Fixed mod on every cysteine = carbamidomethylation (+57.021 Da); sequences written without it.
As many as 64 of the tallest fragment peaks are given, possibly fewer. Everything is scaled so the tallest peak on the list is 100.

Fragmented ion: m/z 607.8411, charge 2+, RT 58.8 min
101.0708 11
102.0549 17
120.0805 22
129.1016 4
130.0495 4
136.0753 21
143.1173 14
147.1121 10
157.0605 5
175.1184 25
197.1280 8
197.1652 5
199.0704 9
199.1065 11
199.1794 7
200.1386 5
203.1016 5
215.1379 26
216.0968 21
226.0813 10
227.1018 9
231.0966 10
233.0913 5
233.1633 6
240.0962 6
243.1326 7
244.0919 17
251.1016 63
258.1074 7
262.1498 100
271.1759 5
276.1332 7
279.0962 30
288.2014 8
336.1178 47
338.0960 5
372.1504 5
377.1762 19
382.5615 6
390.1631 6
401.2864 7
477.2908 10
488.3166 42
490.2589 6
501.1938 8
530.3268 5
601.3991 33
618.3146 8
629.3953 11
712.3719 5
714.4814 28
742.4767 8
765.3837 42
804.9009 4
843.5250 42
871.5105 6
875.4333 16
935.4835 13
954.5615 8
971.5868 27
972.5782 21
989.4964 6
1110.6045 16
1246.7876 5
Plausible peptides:
#1 NEQELLSILR [very strong, 99%]
Molecular formula: C52H91N15O18
Theoretical neutral mass: 1213.6667 Da
Backbone bonds with an ion: 8 of 9
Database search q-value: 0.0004
Source protein: U-actitoxin-Avd8a-like (LOC116293320, A0A6P8HV92)
Residues: 20-29
Peptide ends: one end was not made by the enzyme
Fragment annotation:
175.1184	y1+
288.2014	y2+
401.2864	y3+
488.3166	y4+
601.3991	y5+
714.4814	y6+
843.5250	y7+
971.5868	y8+
244.0919	b2+
372.1504	b3+
501.1938	b4+
271.1759	y2-NH3+
954.5615	y8-NH3+
477.2908	y8-H2O++
226.0813	b2-H2O+
216.0968	a2+
101.0708	imm. Q
102.0549	imm. E

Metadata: Source species: Actinia fragacea. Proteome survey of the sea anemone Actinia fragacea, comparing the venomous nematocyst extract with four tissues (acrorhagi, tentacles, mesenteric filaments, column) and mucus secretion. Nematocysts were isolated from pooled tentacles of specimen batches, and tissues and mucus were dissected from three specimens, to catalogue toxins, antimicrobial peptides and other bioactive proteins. Experimental condition: extract: SDT buffer protein extract, trypsin digest. Digestion of the proteins employed trypsin. The spectra were recorded on Q Exactive HF.